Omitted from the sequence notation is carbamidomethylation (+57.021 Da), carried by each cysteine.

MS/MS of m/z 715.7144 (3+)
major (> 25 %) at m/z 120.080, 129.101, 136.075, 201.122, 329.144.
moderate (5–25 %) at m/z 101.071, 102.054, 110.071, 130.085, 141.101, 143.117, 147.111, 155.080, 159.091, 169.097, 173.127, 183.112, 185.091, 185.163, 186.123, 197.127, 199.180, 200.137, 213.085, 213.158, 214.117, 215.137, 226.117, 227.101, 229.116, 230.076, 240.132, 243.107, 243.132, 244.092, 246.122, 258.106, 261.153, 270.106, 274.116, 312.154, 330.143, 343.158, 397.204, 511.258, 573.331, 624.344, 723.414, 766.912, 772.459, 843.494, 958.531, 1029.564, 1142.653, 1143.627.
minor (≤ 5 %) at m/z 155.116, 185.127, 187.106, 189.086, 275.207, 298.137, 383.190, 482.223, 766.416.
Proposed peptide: VNDLTAFNQLADAAKAQLNK (confident)
Precursor mass error: -0.6 ppm; Matched intensity: 43%; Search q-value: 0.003; Source protein: Large ribosomal subunit protein bL20 (rplT, P55873); Protein positions: 100-119; Precursor neutral mass: 2144.121 Da; Specificity: one end was not made by the enzyme; Order not fixed by the main ion series: V1-N2, L4-A6, F7-Q9, A14-K15, A16-L18
Fragment annotation: 101.071 (imm(Q)), 120.080 (imm(F)), 129.101 (y1-H2O), 130.085 (y1-NH3), 147.111 (y1), 186.123 (a2), 214.117 (b2), 258.106 (internal ADA), 261.153 (y2), 329.144 (b3), 343.158 (internal NDL), 573.331 (y5), 766.416 (y14++), 766.912 (y14++ iso1), 772.459 (y7), 843.494 (y8), 958.531 (y9), 1029.564 (y10), 1142.653 (y11)

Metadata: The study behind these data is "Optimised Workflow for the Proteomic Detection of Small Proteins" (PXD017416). In terms of species, the sample is from Bacillus subtilis subsp. subtilis str. 168. Sample conditions: strain: 168 trp+; material: cells (intracellular proteins); extract: Lys-C digest; method: Q Exactive, HCD. MS/MS fragmentation: HCD.